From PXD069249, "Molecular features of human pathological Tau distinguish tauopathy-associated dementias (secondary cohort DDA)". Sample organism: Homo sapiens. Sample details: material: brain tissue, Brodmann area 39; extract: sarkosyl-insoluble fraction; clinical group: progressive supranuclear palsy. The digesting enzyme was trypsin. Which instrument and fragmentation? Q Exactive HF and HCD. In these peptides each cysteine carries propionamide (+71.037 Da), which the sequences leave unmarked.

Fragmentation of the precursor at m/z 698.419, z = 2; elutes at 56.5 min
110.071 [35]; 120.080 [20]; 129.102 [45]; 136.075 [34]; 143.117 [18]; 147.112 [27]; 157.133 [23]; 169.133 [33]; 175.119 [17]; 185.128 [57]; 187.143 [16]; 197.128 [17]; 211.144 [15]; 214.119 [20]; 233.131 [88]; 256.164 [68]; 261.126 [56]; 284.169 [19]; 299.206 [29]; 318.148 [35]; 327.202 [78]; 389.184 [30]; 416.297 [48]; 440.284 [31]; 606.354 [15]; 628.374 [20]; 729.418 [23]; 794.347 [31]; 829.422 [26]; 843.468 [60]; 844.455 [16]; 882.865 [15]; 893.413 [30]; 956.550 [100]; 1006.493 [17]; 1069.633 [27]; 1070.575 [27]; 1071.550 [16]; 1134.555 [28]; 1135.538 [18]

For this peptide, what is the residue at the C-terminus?
Lysine, i.e. K.

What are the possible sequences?
IAAAILNTPDLRK
Confidence in the match: 99%
Competing matches: -

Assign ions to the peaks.
y1-H2O = 129.102; y1 = 147.112; a2 = 157.133; b2 = 185.128; AAA internal = 214.119; b3 = 256.164; a4 = 299.206; b4 = 327.202; y3 = 416.297; b5 = 440.284; y11^2 = 606.354; y5 = 628.374; y6 = 729.418; y7 = 843.468; y8 = 956.550; y9 = 1069.633

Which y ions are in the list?
y1, y3, y5, y6, y7, y8, y9 and y11.

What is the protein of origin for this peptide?
Aspartate aminotransferase, mitochondrial (GOT2, P00505), residues 326 to 338.

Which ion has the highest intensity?
m/z 956.550 is y8: the last 8 residues (LNTPDLRK), charge 1+.